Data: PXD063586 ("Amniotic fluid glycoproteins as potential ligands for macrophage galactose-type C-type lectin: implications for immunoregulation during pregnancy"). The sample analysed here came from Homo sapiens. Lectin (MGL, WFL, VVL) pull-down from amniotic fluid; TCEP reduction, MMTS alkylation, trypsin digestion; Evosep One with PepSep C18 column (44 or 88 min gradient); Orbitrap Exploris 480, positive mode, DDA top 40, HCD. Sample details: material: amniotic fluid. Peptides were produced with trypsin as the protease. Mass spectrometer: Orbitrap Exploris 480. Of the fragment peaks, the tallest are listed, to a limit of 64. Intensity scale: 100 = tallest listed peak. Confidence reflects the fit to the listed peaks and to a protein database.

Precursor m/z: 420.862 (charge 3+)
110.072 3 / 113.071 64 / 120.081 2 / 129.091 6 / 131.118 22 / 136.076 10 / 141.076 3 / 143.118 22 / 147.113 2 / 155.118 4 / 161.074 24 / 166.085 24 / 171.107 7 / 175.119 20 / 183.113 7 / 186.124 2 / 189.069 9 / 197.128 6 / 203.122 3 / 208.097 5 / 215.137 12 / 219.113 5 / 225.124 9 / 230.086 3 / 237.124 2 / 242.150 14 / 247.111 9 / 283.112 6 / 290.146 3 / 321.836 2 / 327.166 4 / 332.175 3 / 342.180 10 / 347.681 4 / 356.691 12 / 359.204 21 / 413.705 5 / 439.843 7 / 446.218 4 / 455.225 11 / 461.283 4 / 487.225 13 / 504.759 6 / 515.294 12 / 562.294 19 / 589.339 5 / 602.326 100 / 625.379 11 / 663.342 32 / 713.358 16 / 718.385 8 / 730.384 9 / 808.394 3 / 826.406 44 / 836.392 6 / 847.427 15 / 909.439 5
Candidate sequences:
1. GMVM[Oxidation]YTSK[Carbamidomethyl]DR, 70%
2. something unlisted, 30%
Neutral mass: 1259.564 Da
Fragment ions:
- 175.12: y1 +R
- 290.15: y2 +D
- 562.29: y4 +SK[Carbamidomethyl]
- 663.34: y5 +T
- 332.18: y5 2+
- 826.41: y6 +Y
- 413.71: y6 2+
- 487.23: y7 2+ +M[Oxidation]
- 189.07: b2 +GM
- 808.39: y6-H2O
- 909.44: y7-CH4SO
- 455.23: y7-CH4SO 2+
- 161.07: a2
- 136.08: Imm-Y